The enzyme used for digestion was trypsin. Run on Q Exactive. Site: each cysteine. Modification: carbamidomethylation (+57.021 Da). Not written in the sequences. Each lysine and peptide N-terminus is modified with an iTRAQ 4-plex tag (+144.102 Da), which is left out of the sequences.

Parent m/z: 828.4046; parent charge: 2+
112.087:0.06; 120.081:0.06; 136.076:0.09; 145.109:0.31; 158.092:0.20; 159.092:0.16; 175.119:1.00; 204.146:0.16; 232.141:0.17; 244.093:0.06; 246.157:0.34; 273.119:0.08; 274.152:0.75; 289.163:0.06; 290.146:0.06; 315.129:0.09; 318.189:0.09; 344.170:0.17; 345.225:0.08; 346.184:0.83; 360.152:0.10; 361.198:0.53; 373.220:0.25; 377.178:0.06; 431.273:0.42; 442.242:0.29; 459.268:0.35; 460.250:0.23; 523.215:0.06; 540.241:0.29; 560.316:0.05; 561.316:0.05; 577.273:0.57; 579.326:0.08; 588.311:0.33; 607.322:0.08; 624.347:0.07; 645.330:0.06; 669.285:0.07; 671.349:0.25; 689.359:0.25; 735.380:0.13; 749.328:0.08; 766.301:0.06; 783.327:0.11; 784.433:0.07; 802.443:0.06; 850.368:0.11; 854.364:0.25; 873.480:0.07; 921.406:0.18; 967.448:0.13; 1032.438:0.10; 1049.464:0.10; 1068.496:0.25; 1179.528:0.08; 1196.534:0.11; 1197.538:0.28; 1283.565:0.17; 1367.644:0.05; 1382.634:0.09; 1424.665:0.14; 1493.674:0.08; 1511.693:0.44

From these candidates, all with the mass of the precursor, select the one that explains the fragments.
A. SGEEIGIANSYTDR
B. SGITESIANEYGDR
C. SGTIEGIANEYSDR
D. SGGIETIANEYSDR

SGGIETIANEYSDR (D).

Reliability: 99%
Fragment assignments:
175.119 y1
346.184 b3
431.273 a4
459.268 b4
588.311 b5
145.109 intact tag
540.241 y4
1197.538 y10
854.364 y7
1068.496 y9
671.349 b6-18
689.359 b6
158.092 y1-17
232.141 b1
204.146 a1
1424.665 y13
967.448 y8
783.327 y6
360.152 y3-17
318.189 a3
136.076 imm(Y)
315.129 int(ANE)
273.119 y2-17
1179.528 y10-18
669.285 y5
784.433 b7-18
873.480 b8
289.163 b2
244.093 int(NE)
802.443 b7
766.301 y6-17
377.178 y3
112.087 imm(R-17)
523.215 y4-17
290.146 y2
560.316 a5
1367.644 y12